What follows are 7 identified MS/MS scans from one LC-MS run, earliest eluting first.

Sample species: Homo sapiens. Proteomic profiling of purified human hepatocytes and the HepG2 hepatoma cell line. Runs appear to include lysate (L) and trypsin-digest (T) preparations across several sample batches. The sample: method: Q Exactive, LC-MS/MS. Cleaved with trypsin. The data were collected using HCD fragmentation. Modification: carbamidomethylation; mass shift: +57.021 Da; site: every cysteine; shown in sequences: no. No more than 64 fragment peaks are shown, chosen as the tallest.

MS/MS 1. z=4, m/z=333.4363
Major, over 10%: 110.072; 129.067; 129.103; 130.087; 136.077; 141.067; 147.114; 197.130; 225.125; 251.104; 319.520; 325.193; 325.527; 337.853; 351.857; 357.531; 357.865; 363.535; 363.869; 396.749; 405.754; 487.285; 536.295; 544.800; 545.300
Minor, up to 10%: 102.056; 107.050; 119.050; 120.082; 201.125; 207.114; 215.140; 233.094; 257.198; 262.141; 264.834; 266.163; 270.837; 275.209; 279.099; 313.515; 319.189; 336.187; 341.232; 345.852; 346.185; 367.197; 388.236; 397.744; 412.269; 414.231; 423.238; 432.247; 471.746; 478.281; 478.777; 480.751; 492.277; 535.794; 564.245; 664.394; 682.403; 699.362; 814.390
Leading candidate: ELDYERIHKK
Estimated probability: 99%
Formula: C59H95N17O18; Error: +9.0 ppm
Explained peaks:
136.077: Y immonium
129.103: y1-H2O
405.754: y6 2+
363.869: y8 3+ M+1
325.527: y7 3+ M+1
363.535: y8 3+
325.193: y7 3+
147.114: y1
487.285: y7 2+
130.087: y1-NH3
396.749: y6-H2O 2+
110.072: H immonium
545.300: y8 2+ M+1
544.800: y8 2+
225.125: b2-H2O
536.295: int. ERIH
341.232: y5 2+
275.209: y2
102.056: a1
478.777: y7-NH3 2+
478.281: y7-H2O 2+
257.198: y2-H2O
215.140: a2
564.245: int. DYER
270.837: y6 3+
412.269: y3
535.794: y8-H2O 2+

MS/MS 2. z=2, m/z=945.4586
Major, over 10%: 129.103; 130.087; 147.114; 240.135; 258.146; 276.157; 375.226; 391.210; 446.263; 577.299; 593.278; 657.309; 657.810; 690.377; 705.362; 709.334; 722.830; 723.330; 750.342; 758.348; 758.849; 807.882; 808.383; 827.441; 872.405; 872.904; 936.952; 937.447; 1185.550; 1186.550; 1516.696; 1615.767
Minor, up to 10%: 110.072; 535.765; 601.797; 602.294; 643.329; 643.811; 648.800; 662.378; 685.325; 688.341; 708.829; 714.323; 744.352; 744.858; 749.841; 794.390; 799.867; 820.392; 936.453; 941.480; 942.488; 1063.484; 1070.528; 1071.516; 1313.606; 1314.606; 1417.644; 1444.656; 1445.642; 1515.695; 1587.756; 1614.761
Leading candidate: SFRWLHNEDQMAVEK
Estimated probability: 98%
Formula: C83H124N24O25S; Error: +7.2 ppm
Explained peaks:
657.810: b10 2+ M+1
758.348: b12 2+
657.309: b10 2+
808.383: b13 2+ M+1
872.904: b14 2+ M+1
258.146: y2-H2O
722.830: b11 2+
276.157: y2
937.447: parent-NH3 2+ M+1
1186.550: b9 M+1
1185.550: b9
375.226: y3
129.103: y1-H2O
807.882: b13 2+
147.114: y1
690.377: b5
936.952: parent-NH3 2+
593.278: b9 2+
446.263: y4
872.405: b14 2+
705.362: y6
827.441: b6
1615.767: b13 M+1
391.210: b3
130.087: y1-NH3
1516.696: b12 M+1
750.342: b12-NH3 2+ M+1
749.841: b12-NH3 2+
714.323: b11-NH3 2+
1070.528: b8
1314.606: b10 M+1
648.800: b10-NH3 2+
820.392: y7
1614.761: b13
1515.695: b12
662.378: a5
688.341: y6-NH3
942.488: b7 M+1
1444.656: b11
941.480: b7
936.453: parent-H2O 2+
110.072: H immonium
1313.606: b10
535.765: b8 2+
1063.484: y9

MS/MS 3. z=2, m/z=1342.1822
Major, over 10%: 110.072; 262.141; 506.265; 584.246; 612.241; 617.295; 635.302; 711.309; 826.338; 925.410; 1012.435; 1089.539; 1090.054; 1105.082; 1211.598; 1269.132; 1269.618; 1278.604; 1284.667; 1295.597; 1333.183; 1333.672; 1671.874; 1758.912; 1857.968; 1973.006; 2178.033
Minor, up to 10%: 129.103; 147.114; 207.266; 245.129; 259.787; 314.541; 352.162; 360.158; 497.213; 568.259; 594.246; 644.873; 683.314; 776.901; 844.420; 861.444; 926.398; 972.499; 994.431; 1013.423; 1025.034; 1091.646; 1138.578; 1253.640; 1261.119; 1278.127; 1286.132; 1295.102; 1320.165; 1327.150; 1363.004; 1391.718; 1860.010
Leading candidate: DSSGQHVDVSPTSQRLQLLEPFDK
Estimated probability: 90%
Formula: C115H183N33O41; Error: +9.3 ppm
Explained peaks:
506.265: y4
1333.672: parent-NH3 2+
826.338: b8
1269.132: b23 2+
711.309: b7
612.241: b6
925.410: b9
1284.667: y23 2+
1333.183: parent-H2O 2+
1089.539: b20 2+
1758.912: y15
1012.435: b10
617.295: y5-H2O
1671.874: y14
1105.082: y19 2+
1973.006: y17
262.141: y2
110.072: H immonium
584.246: a6
1211.598: b22 2+
635.302: y5
1025.034: b19 2+
360.158: int. PFD
683.314: a7
129.103: y1-H2O
352.162: int. HVD
972.499: y8-NH3
994.431: b10-H2O
147.114: y1
245.129: int. PF

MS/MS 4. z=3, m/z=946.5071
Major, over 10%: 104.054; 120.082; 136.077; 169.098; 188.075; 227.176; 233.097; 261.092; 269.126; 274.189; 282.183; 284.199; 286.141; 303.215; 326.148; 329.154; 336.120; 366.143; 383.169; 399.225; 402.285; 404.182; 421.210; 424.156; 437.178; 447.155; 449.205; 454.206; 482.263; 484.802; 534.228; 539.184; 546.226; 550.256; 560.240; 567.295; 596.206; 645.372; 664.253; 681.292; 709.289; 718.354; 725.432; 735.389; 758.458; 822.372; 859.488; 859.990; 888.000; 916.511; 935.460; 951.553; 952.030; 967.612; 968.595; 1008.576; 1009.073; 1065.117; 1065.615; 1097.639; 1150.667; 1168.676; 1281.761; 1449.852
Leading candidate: MEYDGILIAGGPGNPALAEPLIQN(+0.98)VRK
Estimated probability: 95%
Formula: C126H205N33O39S; Error: +7.1 ppm
Explained peaks:
968.595: y8
952.030: y19 2+
261.092: b2
916.511: y18 2+
1065.615: y21 2+ M+1
1009.073: y20 2+ M+1
1449.852: y13
402.285: y3
1168.676: y10
1065.117: y21 2+
1008.576: y20 2+
859.990: y16 2+ M+1
233.097: a2
1097.639: y9
725.432: y13 2+
269.126: int. PGN
859.488: y16 2+
888.000: y17 2+
645.372: y5
709.289: b6
681.292: a6
822.372: b7
286.141: int. DGI
484.802: y8 2+
136.077: Y immonium
1281.761: y11
284.199: int. GIL
104.054: M immonium
424.156: b3
935.460: b8
336.120: int. YDG
399.225: int. DGIL
539.184: b4
326.148: int. GPGN
596.206: b5
449.205: int. YDGI
1150.667: y10-H2O
482.263: int. PALAE
169.098: int. PA
758.458: y6
282.183: int. PAL
303.215: y2
227.176: int. IL

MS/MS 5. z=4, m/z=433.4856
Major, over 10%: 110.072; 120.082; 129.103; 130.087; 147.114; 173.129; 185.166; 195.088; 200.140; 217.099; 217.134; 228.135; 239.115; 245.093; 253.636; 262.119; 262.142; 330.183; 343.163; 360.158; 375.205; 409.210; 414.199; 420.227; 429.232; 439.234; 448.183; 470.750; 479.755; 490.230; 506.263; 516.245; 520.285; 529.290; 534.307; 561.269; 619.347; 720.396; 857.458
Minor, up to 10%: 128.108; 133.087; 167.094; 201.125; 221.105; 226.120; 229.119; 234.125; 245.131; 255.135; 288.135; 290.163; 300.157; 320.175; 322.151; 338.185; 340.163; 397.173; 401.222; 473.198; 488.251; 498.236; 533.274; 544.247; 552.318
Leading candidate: FNLDALVTHTLPFDK
Estimated probability: 99%
Formula: C81H123N19O23; Error: +5.4 ppm
Explained peaks:
120.082: F immonium
506.263: y4
262.119: b2
429.232: y7 2+
239.115: int. TH
110.072: H immonium
720.396: y6
147.114: y1
479.755: y8 2+
420.227: y7-H2O 2+
262.142: y2
129.103: y1-H2O
130.087: y1-NH3
529.290: y9 2+
470.750: y8-H2O 2+
228.135: int. NL
360.158: int. PFD
561.269: b5
490.230: b4
409.210: y3
520.285: y9-H2O 2+
619.347: y5
253.636: y4 2+
857.458: y7
375.205: b3
439.234: int. VTHT
173.129: int. VT-CO
200.140: int. NL-CO
343.163: int. NLD
414.199: int. NLDA
245.093: b2-NH3
217.134: int. PF-CO
544.247: b5-NH3
340.163: int. THT
300.157: int. LDA
338.185: int. VTH
201.125: int. VT
221.105: int. TH-H2O
320.175: y8 3+
234.125: a2
322.151: int. THT-H2O
488.251: y4-H2O
229.119: int. LD
533.274: a5
245.131: int. PF

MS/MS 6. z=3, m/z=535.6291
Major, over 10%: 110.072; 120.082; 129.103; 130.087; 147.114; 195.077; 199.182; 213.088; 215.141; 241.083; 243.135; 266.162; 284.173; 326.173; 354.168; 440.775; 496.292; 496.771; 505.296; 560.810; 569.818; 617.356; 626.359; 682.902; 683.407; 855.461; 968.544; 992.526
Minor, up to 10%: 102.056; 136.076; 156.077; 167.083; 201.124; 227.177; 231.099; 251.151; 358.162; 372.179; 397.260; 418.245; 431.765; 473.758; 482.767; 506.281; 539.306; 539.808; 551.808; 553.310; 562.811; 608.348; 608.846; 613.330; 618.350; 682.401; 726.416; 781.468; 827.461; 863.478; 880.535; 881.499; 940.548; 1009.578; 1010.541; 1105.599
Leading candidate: (-17.03)-QEILEEVVRELHK
Estimated probability: 99%
Formula: C71H117N19O23; Error: +5.3 ppm
Explained peaks:
569.818: y9 2+
626.359: y10 2+
110.072: H immonium
560.810: y9-H2O 2+
129.103: y1-H2O
147.114: y1
505.296: y8 2+
354.168: b3
326.173: a3
130.087: y1-NH3
617.356: y10-H2O 2+
241.083: b2
243.135: int. EI
215.141: int. EI-CO
199.182: int. IL-CO
284.173: y2
496.292: y8-H2O 2+
683.407: y11 2+ M+1
440.775: y7 2+
266.162: y2-H2O
213.088: a2
682.902: y11 2+
102.056: E immonium
227.177: int. IL
1009.578: y8
781.468: y6
880.535: y7
682.401: y5
372.179: int. LEE
397.260: y3
431.765: y7-H2O 2+
251.151: int. LH
358.162: int. EEV

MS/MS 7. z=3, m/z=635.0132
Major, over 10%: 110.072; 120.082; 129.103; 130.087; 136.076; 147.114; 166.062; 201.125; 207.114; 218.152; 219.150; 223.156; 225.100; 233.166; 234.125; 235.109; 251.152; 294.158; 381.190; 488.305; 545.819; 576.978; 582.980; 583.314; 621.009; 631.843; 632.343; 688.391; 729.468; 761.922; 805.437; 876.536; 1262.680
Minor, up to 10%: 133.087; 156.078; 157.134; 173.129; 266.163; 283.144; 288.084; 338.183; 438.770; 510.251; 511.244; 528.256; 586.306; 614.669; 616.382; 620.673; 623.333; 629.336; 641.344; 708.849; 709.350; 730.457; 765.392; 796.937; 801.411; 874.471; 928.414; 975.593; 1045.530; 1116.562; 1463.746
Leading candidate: (+43.01)-LHSFLGDDVFLRELAK
Estimated probability: 99%
Formula: C87H135N23O25; Error: +9.4 ppm
Explained peaks:
110.072: H immonium
120.082: F immonium
129.103: a1
147.114: y1
805.437: y14 2+
583.314: y15 3+ M+1
294.158: b2
130.087: y1-NH3
582.980: y15 3+
876.536: y7
488.305: y8 2+
207.114: int. SF-CO
218.152: y2
201.125: y2-NH3
235.109: int. SF
688.391: y12 2+
225.100: int. HS
761.922: y13 2+
632.343: y11 2+ M+1
1262.680: y11
729.468: y6
545.819: y9 2+
631.843: y11 2+
381.190: b3
616.382: y5
928.414: b8
510.251: b4-H2O
528.256: b4
623.333: b5-H2O
641.344: b5
629.336: parent-NH3 3+
288.084: int. GDD
438.770: y7 2+
266.163: a2